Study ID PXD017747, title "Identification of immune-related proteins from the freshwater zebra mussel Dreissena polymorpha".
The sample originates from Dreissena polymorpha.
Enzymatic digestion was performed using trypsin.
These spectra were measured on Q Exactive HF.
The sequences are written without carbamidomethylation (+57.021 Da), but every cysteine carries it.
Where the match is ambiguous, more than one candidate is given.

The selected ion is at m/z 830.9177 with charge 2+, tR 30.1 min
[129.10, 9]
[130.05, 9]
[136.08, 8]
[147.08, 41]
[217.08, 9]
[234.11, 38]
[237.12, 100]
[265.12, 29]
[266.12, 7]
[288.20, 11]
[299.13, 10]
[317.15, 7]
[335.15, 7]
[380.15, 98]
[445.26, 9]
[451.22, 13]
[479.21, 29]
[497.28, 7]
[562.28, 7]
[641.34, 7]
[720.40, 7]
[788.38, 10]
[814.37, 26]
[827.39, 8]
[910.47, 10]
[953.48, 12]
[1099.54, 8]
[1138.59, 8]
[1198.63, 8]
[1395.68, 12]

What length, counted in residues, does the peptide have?
It has 15 residues.

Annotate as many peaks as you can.
ion	m/z
y1 +Q	147.08
y2 +S	234.11
y3 +T	335.15
y6 +VGA	562.28
y8 +HQ	827.39
y12^2	641.34
b2 +TY	265.12
b3 +D	380.15
b4 +V	479.21
b9	1099.54
b10 +V	1198.63
y1-NH3	130.05
y2-NH3	217.08
y3-H2O	317.15
b8-H2O	953.48
a2	237.12
a4	451.22
internal HQ	266.12
imm(Y)	136.08

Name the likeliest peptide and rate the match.
TYDVINKHQVGATSQ
Reliability: high, 99%

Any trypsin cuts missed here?
Number missed: 1, directly after K7.

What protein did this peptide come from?
Uncharacterized protein (DPMN_080275, A0A9D3YQJ7), residues 164 to 178; it is shared, with other genes numbering 1.